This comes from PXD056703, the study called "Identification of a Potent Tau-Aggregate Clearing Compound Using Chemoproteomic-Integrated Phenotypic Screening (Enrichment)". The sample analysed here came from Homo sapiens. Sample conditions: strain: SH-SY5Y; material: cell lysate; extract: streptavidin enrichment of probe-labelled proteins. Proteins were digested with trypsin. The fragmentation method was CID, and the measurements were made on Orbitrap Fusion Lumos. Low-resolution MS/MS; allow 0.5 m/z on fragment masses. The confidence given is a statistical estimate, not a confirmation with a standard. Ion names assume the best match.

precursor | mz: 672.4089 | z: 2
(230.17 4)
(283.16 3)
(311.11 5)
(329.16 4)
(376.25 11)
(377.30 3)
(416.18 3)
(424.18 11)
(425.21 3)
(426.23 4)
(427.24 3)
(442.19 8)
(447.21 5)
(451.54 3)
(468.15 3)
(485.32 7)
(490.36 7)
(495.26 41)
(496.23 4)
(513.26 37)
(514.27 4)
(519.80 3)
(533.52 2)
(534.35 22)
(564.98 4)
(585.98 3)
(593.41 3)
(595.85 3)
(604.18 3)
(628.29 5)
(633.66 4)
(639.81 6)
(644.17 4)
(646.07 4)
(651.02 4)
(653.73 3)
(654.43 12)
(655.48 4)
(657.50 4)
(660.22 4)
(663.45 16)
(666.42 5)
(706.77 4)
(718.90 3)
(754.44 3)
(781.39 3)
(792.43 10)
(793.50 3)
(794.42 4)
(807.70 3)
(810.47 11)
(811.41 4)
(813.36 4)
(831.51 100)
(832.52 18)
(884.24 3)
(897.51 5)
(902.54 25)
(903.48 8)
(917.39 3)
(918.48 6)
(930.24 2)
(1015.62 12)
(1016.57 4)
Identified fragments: 311.11 b4-H2O, 329.16 b4, 376.25 y1, 377.30 y1 M+1, 424.18 b5-H2O, 425.21 b5-H2O M+1, 442.19 b5, 447.21 y2, 485.32 a6, 495.26 b6-H2O, 496.23 b6-H2O M+1, 513.26 b6, 514.27 b6 M+1, 534.35 y3, 663.45 parent-H2O^2+, 792.43 b9-H2O, 793.50 b9-H2O M+1, 810.47 b9, 811.41 b9 M+1, 831.51 y6, 832.52 y6 M+1, 897.51 b10, 902.54 y7, 903.48 y7 M+1, 1015.62 y8, 1016.57 y8 M+1
Ranked matches:
- GGTILAPTVSAK[TMT6plex] (secure)
PTMs: a TMT 6/10/11-plex tag on K12
Elemental formula: C57[13C]4H107N14[15N]O18
Intensity explained: 72%
Bond coverage: 6 of 11
Residues the ladder does not order: G1-I4, P7-V9